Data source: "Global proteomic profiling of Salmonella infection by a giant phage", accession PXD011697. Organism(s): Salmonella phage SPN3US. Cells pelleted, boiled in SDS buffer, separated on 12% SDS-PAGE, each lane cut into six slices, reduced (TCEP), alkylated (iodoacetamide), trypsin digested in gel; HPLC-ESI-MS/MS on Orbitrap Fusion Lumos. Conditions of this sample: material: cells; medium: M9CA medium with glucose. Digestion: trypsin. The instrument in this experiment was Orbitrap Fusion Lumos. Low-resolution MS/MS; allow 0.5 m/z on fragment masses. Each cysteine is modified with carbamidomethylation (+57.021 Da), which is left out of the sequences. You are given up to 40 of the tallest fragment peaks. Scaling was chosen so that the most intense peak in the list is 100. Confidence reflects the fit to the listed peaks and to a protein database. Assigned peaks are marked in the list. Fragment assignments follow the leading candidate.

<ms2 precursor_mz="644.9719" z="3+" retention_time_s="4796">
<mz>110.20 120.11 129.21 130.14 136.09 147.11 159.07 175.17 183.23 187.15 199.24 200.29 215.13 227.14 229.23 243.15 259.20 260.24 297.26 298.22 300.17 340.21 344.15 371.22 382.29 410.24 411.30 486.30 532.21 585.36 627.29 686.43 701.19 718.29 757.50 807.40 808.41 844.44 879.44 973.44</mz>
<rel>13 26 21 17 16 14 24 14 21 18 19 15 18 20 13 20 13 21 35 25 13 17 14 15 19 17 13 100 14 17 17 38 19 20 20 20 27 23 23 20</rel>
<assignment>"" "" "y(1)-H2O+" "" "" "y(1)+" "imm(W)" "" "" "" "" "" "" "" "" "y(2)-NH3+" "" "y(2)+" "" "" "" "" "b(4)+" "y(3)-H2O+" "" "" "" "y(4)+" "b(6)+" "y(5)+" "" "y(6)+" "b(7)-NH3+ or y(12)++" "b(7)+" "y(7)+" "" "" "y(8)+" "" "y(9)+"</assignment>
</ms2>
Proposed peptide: NGGDMGWLEESATVPELK
Est. probability: 0.99
Lower-ranked matches: none found
Chemical formula: C83H129N21O30S
Precursor mass error: +0.2 ppm
Matched intensity: 47%
Bonds covered: 11 of 17
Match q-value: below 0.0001